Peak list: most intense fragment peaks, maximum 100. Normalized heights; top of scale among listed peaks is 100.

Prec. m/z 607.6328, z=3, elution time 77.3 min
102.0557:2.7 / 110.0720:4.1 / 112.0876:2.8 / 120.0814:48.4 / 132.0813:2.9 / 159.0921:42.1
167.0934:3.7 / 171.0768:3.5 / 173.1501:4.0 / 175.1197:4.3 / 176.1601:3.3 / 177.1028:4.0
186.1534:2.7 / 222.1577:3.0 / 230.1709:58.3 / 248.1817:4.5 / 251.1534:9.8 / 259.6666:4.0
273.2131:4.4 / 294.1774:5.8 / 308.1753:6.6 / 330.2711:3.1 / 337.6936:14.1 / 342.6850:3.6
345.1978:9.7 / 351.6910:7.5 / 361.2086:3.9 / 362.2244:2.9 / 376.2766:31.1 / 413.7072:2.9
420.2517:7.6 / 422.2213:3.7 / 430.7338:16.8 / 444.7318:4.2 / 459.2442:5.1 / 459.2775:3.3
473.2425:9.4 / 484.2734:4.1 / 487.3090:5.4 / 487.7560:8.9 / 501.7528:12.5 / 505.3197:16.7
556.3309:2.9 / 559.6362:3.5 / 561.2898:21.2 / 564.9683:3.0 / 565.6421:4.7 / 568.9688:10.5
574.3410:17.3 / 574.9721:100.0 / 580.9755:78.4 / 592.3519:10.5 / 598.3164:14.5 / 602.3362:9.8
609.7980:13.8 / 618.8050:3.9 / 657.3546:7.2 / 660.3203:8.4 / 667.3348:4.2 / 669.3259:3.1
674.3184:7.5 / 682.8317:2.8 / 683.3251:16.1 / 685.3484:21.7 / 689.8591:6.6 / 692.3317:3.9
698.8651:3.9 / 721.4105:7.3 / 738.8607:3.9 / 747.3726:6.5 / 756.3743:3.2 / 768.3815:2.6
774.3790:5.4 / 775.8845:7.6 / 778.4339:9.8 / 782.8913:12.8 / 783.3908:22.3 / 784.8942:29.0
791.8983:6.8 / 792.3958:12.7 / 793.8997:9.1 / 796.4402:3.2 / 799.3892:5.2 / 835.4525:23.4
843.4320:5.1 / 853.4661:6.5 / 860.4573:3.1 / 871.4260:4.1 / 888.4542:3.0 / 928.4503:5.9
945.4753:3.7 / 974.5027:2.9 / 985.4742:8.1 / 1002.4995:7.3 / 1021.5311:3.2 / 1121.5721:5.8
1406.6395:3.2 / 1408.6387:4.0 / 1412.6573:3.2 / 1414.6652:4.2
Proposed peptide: (+229.16)-DRNSWGGFS(+79.97)EK(+229.16)
Probability correct: 0.99
Modifications: a TMT 6/10/11-plex tag on the N-terminus, phosphorylation on S9 and a TMT 6/10/11-plex tag on K11 | Formula: C71[13C]8H120N19[15N]2O26P | Share of listed intensity explained: 53% | Bonds covered: 9 of 10 | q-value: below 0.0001 | Protein: Atlastin-1 (Atl1, Q8BH66) | Position in protein: 7-17 | Protein's organism: Mus musculus
Ions assigned: 376.2766 is y1; 505.3197 is y2; 345.1978 is b1; 251.1534 is b2++; 308.1753 is b3++; 351.6910 is b4++; 888.4542 is b5; 444.7318 is b5++; 945.4753 is b6; 473.2425 is b6++; 1002.4995 is b7; 501.7528 is b7++; 487.3090 is y2-H2O; 574.3410 is y3-H3PO4; 721.4105 is y4-H3PO4; 361.2086 is y4-H3PO4++; 778.4339 is y5-H3PO4; 835.4525 is y6-H3PO4; 1021.5311 is y7-H3PO4; 689.8591 is y10-H3PO4++; 484.2734 is b2-NH3; 598.3164 is b3-NH3; 685.3484 is b4-NH3; 342.6850 is b4-H2O++; 871.4260 is b5-NH3; 928.4503 is b6-NH3; 985.4742 is b7-NH3; 609.7980 is b9-H3PO4++; 674.3184 is b10-H3PO4++; 860.4573 is a5; 974.5027 is a7; 574.9721 is p-H3PO4+++; 102.0557 is immonium E; 112.0876 is immonium R-NH3; 120.0814 is immonium F; 159.0921 is immonium W; 230.1709 is tag ion

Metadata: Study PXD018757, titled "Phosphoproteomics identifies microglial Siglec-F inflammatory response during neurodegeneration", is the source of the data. Species sampled: Mus musculus. Sample conditions: method: TMT labelled, phosphopeptide enrichment, LC-MS/MS. Proteolytic enzyme: trypsin. Fragmentation type: HCD.